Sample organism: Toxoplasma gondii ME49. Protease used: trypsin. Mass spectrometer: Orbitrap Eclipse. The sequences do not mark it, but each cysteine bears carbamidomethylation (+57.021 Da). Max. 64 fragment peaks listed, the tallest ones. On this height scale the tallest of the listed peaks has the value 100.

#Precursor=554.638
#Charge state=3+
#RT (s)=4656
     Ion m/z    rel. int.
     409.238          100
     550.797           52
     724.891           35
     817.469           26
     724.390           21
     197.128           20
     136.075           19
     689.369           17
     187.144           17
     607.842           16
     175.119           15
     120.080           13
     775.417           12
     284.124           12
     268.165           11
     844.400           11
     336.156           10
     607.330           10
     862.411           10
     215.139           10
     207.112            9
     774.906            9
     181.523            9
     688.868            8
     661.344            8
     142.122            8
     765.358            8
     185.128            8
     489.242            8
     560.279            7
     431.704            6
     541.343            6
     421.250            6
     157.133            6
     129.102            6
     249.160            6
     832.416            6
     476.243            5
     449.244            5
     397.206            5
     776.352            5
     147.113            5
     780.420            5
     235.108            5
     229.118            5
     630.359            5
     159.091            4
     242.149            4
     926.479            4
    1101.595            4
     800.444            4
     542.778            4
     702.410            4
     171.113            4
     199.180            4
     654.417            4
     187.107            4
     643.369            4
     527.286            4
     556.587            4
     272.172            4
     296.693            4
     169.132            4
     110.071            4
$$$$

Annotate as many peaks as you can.
- 120.08: immonium F
- 136.08: immonium Y
- 175.12: y(1)
- 187.14: a(2)
- 197.13: b(2)-H2O
- 207.11: AY-CO internal
- 215.14: b(2)
- 235.11: AY internal
- 268.17: b(3)-H2O
- 284.12: PAD internal
- 336.16: TAY internal
- 397.21: LPAD internal
- 409.24: y(6)^2+
- 449.24: b(4)
- 550.80: y(9)^2+
- 607.33: y(10)^2+
- 688.87: y(11)^2+
- 702.41: y(5)-H2O
- 724.39: y(12)^2+
- 724.89: y(12)^2+ M+1
- 774.91: y(13)^2+
- 800.44: y(6)-NH3
- 817.47: y(6)

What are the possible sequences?
1) LTAYLPADPEIFRR | 0.99

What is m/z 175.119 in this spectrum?
mz=175.119; ion=y(1); description=the last residue (R), charge 1+